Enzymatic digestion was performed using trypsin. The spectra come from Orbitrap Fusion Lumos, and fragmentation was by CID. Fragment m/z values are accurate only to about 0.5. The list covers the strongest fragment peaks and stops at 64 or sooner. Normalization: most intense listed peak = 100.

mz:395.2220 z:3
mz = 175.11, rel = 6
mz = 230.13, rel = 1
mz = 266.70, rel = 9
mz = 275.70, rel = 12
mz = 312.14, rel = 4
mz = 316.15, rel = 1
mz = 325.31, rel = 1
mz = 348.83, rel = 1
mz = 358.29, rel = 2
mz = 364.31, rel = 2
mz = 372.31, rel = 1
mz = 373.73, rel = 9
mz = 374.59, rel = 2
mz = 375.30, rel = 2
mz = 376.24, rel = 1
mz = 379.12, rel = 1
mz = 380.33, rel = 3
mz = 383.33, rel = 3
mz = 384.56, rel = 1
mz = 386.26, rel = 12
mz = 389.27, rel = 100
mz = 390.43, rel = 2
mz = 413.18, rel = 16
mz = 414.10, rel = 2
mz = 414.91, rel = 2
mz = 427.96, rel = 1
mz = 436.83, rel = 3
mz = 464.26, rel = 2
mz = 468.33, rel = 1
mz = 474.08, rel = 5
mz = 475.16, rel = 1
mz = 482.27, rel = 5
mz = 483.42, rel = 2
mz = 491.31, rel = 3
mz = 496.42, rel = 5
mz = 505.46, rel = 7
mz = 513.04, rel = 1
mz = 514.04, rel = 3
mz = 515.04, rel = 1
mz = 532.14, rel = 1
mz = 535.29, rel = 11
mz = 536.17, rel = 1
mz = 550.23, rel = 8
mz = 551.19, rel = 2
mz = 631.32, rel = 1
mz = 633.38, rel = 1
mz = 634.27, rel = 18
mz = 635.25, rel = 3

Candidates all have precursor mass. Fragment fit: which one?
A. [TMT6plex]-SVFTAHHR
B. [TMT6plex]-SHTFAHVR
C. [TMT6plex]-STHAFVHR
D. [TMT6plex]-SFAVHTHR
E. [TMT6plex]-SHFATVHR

The answer is D. The matched b and y ions number 5 for A, 3 for B, 5 for C, 12 for D and 4 for E.

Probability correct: 99%
Matched peaks:
y1+	175.11
y4-H2O++	266.70
y4++	275.70
y2+	312.14
b5++	386.26
precursor-H2O+++	389.27
y3+	413.18
y3+ 13C	414.10
b6++	436.83
b7-H2O++	496.42
b7++	505.46
b3+	535.29
b3+ 13C	536.17
y4+	550.23
y4+ 13C	551.19
b4+	634.27
b4+ 13C	635.25